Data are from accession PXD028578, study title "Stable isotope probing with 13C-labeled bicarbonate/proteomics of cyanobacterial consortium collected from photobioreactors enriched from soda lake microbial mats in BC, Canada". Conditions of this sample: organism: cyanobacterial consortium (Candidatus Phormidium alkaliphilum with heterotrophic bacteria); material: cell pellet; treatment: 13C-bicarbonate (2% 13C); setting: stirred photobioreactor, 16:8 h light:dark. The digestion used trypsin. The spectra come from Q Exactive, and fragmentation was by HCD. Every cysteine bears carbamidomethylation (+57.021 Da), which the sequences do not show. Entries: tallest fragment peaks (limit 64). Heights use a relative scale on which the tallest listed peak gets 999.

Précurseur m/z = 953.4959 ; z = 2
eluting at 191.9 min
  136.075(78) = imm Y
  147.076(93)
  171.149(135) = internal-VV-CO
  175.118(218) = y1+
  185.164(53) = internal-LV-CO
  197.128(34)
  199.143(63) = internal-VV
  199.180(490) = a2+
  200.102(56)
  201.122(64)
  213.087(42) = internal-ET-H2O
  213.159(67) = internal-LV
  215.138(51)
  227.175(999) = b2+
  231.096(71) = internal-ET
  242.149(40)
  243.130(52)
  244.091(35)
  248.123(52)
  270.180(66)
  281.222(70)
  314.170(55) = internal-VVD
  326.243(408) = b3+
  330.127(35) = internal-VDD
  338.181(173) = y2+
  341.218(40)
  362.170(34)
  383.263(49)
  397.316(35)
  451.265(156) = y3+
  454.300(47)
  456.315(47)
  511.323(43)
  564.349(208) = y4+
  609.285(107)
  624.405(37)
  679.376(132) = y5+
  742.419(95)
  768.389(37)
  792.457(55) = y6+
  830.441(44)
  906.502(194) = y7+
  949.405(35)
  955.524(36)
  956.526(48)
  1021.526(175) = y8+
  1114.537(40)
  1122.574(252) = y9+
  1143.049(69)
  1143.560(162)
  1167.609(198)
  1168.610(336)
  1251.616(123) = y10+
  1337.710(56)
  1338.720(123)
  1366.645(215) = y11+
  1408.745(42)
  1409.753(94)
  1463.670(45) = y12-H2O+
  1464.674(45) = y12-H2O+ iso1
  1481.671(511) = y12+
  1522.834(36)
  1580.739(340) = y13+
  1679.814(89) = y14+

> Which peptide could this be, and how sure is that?
LLVVDDETDNLDLLYR - 99%

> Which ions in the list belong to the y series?
y1, y2, y3, y4, y5, y6, y7, y8, y9, y10, y11, y12, y13 and y14.